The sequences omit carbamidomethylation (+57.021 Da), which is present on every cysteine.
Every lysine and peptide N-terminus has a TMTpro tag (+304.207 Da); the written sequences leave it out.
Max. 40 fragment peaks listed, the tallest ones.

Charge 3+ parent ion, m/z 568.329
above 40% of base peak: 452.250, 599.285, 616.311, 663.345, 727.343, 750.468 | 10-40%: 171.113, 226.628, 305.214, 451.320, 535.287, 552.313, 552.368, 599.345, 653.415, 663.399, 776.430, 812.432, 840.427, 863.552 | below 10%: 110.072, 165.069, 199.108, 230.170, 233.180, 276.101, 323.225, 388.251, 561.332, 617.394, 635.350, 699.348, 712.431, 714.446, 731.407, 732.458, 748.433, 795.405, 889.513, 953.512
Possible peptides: {"M[Oxidation]M[Oxidation]QILPTTK": "confident"}
PTMs: oxidation on M1 and oxidation on M2; Intensity explained: 71%; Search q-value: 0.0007; Observed mass: 1701.965 Da
Ion assignments: 451.320 y1+, 552.368 y2+, 653.415 y3+, 750.468 y4+, 863.552 y5+, 452.250 b1+, 599.285 b2+, 727.343 b3+, 840.427 b4+, 953.512 b5+, 732.458 y4-H2O+, 535.287 b2-CH4SO+, 663.345 b3-CH4SO+, 776.430 b4-CH4SO+, 889.513 b5-CH4SO+, 699.348 a3+, 812.432 a4+, 171.113 internal PT-CO, 199.108 internal PT, 276.101 internal M[Oxidation]Q, 305.214 tag ion

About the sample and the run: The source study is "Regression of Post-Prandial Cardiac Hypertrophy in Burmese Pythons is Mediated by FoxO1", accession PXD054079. The sample analysed here came from Python bivittatus. The sample: material: heart ventricle tissue; mixed: pooled feeding timepoints (TMT multiplex). Proteolysis: trypsin. The mass spectrometer was Q Exactive HF-X. Fragment peaks have been charge-reduced to 1+ wherever their charge could be determined.